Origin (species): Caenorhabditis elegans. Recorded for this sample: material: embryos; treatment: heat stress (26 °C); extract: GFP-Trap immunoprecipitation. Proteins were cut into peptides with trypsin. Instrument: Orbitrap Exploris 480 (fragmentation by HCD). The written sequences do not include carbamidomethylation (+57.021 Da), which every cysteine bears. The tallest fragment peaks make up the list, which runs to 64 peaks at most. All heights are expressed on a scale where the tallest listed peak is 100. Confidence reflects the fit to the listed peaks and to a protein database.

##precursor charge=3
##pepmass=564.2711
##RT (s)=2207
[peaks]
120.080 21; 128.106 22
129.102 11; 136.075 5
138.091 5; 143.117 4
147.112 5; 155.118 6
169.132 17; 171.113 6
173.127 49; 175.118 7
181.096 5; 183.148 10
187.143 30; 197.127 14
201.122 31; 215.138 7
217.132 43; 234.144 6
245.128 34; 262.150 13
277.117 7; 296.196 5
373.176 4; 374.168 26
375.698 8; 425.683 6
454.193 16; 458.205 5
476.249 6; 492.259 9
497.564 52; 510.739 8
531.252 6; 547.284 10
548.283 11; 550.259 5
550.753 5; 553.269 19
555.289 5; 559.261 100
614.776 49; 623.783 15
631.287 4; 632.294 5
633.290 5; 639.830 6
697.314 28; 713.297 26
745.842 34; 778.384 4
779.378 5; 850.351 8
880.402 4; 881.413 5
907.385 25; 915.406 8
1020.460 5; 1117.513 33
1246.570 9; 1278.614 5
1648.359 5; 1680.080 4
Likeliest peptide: VTPFEPIGHCGFSSR (confidence 0.99)
Bonds covered: 11 of 14; Taxon: Caenorhabditis elegans; Observed mass: 1689.791 Da; Order taken from the database: V1-T2, G11-S13
Peak assignments: 175.118 -> y1, 262.150 -> y2, 553.269 -> y5, 713.297 -> y6, 850.351 -> y7, 425.683 -> y7^2, 907.385 -> y8, 454.193 -> y8^2, 1020.460 -> y9, 510.739 -> y9^2, 1117.513 -> y10, 559.261 -> y10^2, 1246.570 -> y11, 623.783 -> y11^2, 697.314 -> y12^2, 745.842 -> y13^2, 497.564 -> y13^3, 201.122 -> b2, 245.128 -> y2-NH3, 550.259 -> y10-H2O^2, 550.753 -> y10-NH3^2, 614.776 -> y11-H2O^2, 173.127 -> a2, 143.117 -> int(IG-CO), 171.113 -> int(IG), 277.117 -> int(FE), 374.168 -> int(PFE), 120.080 -> immonium F